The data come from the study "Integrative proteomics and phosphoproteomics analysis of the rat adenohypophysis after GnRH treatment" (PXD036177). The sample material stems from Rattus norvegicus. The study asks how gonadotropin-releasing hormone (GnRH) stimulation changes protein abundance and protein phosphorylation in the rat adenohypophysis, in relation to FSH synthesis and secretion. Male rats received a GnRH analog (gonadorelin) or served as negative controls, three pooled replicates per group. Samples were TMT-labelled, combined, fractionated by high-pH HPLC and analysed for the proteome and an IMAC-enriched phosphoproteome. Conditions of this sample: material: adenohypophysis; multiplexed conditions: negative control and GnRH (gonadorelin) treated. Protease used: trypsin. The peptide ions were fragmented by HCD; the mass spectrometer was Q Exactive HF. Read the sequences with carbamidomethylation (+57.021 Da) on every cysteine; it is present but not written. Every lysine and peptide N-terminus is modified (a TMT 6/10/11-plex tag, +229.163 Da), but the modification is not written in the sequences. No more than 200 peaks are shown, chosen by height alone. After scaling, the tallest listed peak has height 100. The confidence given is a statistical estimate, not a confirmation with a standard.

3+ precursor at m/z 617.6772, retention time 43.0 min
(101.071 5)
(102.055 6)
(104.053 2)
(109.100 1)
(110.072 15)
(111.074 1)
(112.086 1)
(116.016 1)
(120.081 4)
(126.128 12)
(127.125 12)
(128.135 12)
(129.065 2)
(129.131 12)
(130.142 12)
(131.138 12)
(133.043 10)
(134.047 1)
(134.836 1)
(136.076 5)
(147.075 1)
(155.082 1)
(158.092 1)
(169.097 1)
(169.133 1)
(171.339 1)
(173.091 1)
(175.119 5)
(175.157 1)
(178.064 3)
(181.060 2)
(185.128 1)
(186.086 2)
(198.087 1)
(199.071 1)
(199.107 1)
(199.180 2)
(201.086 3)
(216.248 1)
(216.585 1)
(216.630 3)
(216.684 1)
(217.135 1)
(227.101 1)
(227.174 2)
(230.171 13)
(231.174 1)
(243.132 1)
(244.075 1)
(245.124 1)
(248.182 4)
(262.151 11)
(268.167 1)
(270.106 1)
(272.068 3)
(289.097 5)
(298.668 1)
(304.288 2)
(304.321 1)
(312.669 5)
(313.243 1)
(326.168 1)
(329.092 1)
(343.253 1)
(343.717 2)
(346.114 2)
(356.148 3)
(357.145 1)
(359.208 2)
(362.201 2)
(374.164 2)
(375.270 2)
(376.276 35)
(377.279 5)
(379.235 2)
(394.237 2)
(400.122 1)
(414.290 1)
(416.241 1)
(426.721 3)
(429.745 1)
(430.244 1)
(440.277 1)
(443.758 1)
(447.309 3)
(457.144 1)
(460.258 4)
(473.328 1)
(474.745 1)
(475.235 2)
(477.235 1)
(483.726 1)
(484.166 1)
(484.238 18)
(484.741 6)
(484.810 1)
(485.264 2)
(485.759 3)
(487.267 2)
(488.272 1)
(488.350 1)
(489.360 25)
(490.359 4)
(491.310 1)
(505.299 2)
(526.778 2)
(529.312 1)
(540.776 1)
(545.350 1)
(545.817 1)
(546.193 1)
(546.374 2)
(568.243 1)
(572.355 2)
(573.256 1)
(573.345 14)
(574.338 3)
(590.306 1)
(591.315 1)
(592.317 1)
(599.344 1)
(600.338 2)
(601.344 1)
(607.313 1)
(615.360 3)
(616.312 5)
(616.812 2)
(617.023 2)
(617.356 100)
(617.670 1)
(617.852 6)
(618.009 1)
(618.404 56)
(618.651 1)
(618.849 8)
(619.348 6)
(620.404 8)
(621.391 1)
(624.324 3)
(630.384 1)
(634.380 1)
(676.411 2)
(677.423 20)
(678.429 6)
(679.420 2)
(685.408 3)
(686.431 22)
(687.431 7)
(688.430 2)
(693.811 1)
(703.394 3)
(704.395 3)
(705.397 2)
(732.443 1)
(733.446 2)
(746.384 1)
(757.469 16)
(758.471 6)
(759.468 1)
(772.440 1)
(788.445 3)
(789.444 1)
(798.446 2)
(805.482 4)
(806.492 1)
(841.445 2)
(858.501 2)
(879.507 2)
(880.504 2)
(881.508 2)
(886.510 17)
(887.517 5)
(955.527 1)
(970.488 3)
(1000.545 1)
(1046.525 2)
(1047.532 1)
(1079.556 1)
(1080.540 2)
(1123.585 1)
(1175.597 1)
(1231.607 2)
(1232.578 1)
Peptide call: ETILAECQGMIK, high, 99%
Mods: only the fixed ones
Theoretical neutral mass: 1850.0047 Da
Precursor error: +2.7 ppm
Intensity explained: 42%
Bond coverage: 10 of 11
Protein match: Cullin-5 (Cul5, Q9JJ31)
Protein positions: 275-286
Taxon: Rattus norvegicus
Neutral mass: 1850.010 Da
Annotation:
- y1, 376.276
- y2, 489.360
- y3, 620.404
- y4, 677.423
- y5, 805.482
- b2, 460.258
- b3, 573.345
- b4, 686.431
- b5, 757.469
- b6, 886.510
- y6-NH3²⁺, 474.745
- a3, 545.350
- internal-QG-CO, 158.092
- internal-AE-CO, 173.091
- internal-LA, 185.128
- internal-QG, 186.086
- internal-IL-CO, 199.180
- internal-AE, 201.086
- internal-IL, 227.174
- internal-CQ, 289.097
- Q immonium, 101.071
- E immonium, 102.055
- M immonium, 104.053
- C(cam) immonium, 133.043
- intact tag, 230.171
- reporter ion, 126.128
- reporter ion, 127.125
- reporter ion, 128.135
- reporter ion, 129.131
- reporter ion, 130.142
- reporter ion, 131.138
- C(cam) immonium+i, 134.047
- intact tag+i, 231.174
- y1+i, 377.279
- y4+i, 678.429
- b4+i, 687.431
- b4+2i, 688.430
- b5+i, 758.471
- b5+2i, 759.468
- y5+i, 806.492
- b6+i, 887.517